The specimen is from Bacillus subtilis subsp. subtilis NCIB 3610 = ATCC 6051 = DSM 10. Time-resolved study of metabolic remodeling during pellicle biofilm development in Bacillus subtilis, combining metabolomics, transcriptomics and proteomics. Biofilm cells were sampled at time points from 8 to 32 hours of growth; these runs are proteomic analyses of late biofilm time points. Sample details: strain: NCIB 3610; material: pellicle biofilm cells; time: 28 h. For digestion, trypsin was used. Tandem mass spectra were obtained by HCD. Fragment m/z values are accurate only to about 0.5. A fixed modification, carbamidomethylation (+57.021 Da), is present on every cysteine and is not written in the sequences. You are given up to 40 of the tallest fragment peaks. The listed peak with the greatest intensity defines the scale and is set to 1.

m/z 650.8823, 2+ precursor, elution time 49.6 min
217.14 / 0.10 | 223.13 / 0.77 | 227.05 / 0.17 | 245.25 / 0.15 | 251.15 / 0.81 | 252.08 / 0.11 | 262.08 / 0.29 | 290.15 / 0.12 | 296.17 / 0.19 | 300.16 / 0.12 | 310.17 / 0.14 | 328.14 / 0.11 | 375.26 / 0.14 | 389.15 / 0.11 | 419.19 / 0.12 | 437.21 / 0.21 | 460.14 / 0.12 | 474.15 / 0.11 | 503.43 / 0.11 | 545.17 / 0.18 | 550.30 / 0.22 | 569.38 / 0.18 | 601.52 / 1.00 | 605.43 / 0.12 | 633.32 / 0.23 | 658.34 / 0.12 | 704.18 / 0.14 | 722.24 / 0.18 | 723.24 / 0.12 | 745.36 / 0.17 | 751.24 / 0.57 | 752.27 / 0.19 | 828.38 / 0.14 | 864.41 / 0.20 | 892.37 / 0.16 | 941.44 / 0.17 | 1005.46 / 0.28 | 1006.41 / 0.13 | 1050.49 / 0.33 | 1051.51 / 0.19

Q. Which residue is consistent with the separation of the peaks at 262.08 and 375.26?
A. Gap of 113.18 observed, consistent with residue mass 113.08 for leucine or isoleucine (L/I).

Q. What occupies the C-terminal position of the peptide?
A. K (lysine).

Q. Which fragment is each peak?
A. 262.08 = y2, 375.26 = y3, 545.17 = y5, 658.34 = y6, 745.36 = y7, 892.37 = y8, 1005.46 = y9, 503.43 = y9(2+), 601.52 = y11(2+), 296.17 = b3, 1006.41 = y9 isotope

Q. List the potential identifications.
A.
- VPVLM[+15.9949]SIGLIDK [0.99]